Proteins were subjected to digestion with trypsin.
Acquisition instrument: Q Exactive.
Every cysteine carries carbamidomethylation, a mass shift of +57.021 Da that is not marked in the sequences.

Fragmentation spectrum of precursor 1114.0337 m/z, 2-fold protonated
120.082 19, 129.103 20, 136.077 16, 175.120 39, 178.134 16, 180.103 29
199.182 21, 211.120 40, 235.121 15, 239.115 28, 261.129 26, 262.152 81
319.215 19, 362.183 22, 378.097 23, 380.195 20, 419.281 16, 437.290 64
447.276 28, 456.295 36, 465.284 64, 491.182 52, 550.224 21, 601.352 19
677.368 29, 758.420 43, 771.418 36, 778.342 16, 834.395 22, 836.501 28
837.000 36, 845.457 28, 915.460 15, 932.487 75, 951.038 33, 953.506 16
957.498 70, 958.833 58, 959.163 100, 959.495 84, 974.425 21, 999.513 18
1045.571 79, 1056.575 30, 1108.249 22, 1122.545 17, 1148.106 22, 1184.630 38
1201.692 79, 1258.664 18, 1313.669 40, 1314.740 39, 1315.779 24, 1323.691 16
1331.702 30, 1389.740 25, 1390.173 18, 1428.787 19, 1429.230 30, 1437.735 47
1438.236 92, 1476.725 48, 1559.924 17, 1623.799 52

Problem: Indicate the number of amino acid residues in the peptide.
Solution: 18 residues.

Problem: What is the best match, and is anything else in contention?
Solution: IM(+15.99)DDIFYEQVWNSNPALR
Chance of being right: 0.99

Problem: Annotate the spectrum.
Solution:
120.082	immonium F
136.077	immonium Y
175.120	y(1)
261.129	b(2)
378.097	internal M(+15.99)DD
456.295	y(4)
491.182	b(4)
771.418	y(7)
957.498	y(8)
1056.575	y(9)
1184.630	y(10)
1313.669	y(11)
1476.725	y(12)
1623.799	y(13)

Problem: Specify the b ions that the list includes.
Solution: b2 and b4.

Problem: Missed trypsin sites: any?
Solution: None.

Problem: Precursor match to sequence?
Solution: Theoretical m/z = 1114.0281, thus error = +5.1 ppm.

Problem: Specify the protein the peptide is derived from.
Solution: Nudix hydrolase 3 (NUDT3, Q8L831), residues 233 to 250 (not unique: other genes encoding it, 2).